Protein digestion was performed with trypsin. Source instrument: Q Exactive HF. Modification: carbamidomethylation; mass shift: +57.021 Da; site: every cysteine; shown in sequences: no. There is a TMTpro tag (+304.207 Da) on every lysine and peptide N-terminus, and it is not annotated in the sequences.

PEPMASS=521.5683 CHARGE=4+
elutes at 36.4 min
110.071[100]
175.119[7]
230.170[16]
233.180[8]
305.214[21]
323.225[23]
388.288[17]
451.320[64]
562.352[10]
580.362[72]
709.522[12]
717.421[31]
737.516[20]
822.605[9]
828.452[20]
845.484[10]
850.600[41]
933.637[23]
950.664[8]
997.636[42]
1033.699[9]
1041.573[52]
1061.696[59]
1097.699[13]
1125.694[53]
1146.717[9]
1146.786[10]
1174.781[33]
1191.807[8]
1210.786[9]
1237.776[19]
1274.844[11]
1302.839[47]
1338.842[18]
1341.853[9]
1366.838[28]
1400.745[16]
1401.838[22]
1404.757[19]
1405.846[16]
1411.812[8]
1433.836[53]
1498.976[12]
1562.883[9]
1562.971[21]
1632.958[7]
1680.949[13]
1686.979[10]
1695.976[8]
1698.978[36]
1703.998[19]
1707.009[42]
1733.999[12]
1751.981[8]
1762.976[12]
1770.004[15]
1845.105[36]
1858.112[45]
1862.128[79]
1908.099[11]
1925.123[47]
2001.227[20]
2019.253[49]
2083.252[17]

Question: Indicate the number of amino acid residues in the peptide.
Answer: 9 residues in total.

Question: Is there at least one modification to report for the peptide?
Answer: Yes. Modification(s): oxidation on M3.

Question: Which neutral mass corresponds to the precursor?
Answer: Evaluating 4 × (m/z − 1.00728) gives 2082.244 Da.

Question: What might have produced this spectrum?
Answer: KLM(ox)QLQHEK [confident, 99%]

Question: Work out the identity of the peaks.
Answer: 110.07 [immonium H]; 305.21 [whole tag]; 451.32 [y1]; 562.35 [y2-H2O]; 580.36 [y2]; 709.52 [a1]; 717.42 [y3]; 737.52 [b1]; 822.61 [a2]; 828.45 [y4-NH3]; 845.48 [y4]; 850.60 [b2]; 933.64 [b3-CH4SO]; 997.64 [b3]; 1061.70 [b4-CH4SO]; 1097.70 [a4]; 1125.69 [b4]; 1174.78 [b5-CH4SO]; 1302.84 [b6-CH4SO]; 1338.84 [a6]; 1366.84 [b6]; 2083.25 [p]

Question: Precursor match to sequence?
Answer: Theoretical m/z 521.5683; mass error 0.0 ppm.

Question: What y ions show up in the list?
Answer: y1, y2, y3 and y4.

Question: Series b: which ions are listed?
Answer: b1, b2, b3, b4 and b6.